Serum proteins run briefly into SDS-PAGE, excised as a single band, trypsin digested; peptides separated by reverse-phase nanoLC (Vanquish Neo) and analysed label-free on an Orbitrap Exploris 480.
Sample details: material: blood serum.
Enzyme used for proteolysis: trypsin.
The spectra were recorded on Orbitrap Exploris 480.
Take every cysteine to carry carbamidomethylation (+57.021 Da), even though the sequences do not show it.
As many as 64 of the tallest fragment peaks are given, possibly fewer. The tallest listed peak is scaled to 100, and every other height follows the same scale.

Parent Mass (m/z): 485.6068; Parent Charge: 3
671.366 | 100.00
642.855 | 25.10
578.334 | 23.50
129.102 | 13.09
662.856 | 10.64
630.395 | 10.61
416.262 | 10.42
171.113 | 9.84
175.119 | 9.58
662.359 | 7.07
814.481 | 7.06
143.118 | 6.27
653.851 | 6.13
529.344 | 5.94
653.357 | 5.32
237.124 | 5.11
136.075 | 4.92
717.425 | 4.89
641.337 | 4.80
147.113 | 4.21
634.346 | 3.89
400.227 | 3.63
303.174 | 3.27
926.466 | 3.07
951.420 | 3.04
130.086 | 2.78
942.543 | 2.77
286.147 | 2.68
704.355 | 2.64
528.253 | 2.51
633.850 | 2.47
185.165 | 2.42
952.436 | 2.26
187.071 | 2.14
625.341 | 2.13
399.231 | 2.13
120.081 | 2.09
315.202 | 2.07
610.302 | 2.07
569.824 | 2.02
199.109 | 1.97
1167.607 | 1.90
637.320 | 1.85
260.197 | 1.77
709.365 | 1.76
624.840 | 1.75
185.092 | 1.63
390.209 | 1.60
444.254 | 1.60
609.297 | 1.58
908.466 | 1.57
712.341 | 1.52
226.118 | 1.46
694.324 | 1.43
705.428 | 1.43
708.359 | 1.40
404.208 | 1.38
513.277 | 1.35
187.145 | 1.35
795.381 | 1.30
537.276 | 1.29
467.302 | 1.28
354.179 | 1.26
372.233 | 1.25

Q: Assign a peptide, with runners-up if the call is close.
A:
* LGEGRQPSTILQR [99%]

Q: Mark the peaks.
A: 175.119 is y1, 303.174 is y2, 416.262 is y3, 529.344 is y4, 630.395 is y5, 717.425 is y6, 814.481 is y7, 942.543 is y8, 578.334 is y10²⁺, 642.855 is y11²⁺, 671.366 is y12²⁺, 171.113 is b2, 513.277 is b5, 641.337 is b6, 926.466 is b9, 399.231 is y3-NH3, 569.824 is y10-NH3²⁺, 633.850 is y11-H2O²⁺, 634.346 is y11-NH3²⁺, 662.359 is y12-H2O²⁺, 662.856 is y12-NH3²⁺, 404.208 is b8-H2O²⁺, 908.466 is b9-H2O, 143.118 is a2, 185.092 is internal PS, 187.071 is internal GE, 226.118 is internal QP